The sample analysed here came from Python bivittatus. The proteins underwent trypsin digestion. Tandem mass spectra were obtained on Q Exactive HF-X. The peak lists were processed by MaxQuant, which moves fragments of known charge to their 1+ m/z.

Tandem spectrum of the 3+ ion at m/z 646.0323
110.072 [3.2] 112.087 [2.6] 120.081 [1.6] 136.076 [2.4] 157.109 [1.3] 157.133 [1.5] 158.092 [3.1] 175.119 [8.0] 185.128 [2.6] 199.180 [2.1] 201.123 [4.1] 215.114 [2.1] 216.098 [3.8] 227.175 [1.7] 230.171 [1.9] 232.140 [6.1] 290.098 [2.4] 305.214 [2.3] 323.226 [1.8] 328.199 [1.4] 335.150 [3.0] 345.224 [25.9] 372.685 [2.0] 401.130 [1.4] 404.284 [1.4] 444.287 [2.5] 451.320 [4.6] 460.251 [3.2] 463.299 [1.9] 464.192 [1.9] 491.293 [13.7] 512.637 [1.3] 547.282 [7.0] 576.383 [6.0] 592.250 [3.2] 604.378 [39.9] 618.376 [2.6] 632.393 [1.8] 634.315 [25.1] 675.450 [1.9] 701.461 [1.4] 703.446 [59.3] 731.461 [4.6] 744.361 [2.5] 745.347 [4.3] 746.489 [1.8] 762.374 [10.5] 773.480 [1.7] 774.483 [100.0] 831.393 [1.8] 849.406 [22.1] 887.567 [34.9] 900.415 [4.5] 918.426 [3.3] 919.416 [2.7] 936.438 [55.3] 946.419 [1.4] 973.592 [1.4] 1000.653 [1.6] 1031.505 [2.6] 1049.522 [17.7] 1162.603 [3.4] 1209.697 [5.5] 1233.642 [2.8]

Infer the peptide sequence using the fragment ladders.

Precursor m/z 646.0323, charge 3+, neutral mass 1935.075 Da.

Beginning at water plus a proton (19.018), read the y ions from the C-terminus:
y1 175.119: +156.101 = R
y2 232.140: +57.021 = G
y3 345.224: +113.084 = L/I
y4 460.251: +115.027 = D
y5 547.282: +87.031 = S
y6 634.315: +87.033 = S
y7 762.374: +128.059 = Q
y8 849.406: +87.032 = S
y9 936.438: +87.032 = S
y10 1049.522: +113.084 = L/I
y11 1162.603: +113.081 = L/I
y12 1233.642: +71.039 = A
Last y -> MH+ (whole peptide): 702.44 = residues not identified by this step

b series, read from the N-terminus, starting from a proton (1.007):
b1 491.293: +490.286 = W with the terminal +304.21
b2 604.378: +113.085 = L/I
b3 703.446: +99.068 = V
b4 774.483: +71.037 = A
b5 887.567: +113.084 = L/I
b6 1000.653: +113.086 = L/I

The assignment is (+304.21)-WLVALLSSQSSDLGR, and calculation gives its mass as 1935.075 Da. The steps do not tell L from I, so the letters chosen there are not shown by the ladders.

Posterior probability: 0.99
Fragment ions:
immonium R-NH3: 112.087
y1-H2O: 157.109
internal AL-CO: 157.133
y1-NH3: 158.092
y1: 175.119
internal AL: 185.128
internal LL-CO: 199.180
internal LS: 201.123
y2-NH3: 215.114
internal SQ: 216.098
internal LL: 227.175
y2: 232.140
internal SSD: 290.098
whole tag: 305.214
y3-NH3: 328.199
y3: 345.224
y7-H2O++: 372.685
y4: 460.251
a1: 463.299
b1: 491.293
y5: 547.282
a2: 576.383
b2: 604.378
y6: 634.315
a3: 675.450
b3: 703.446
y7-H2O: 744.361
y7-NH3: 745.347
a4: 746.489
y7: 762.374
b4: 774.483
y8-H2O: 831.393
y8: 849.406
b5: 887.567
y9-H2O: 918.426
y9-NH3: 919.416
y9: 936.438
b6: 1000.653
y10-H2O: 1031.505
y10: 1049.522
y11: 1162.603
y12: 1233.642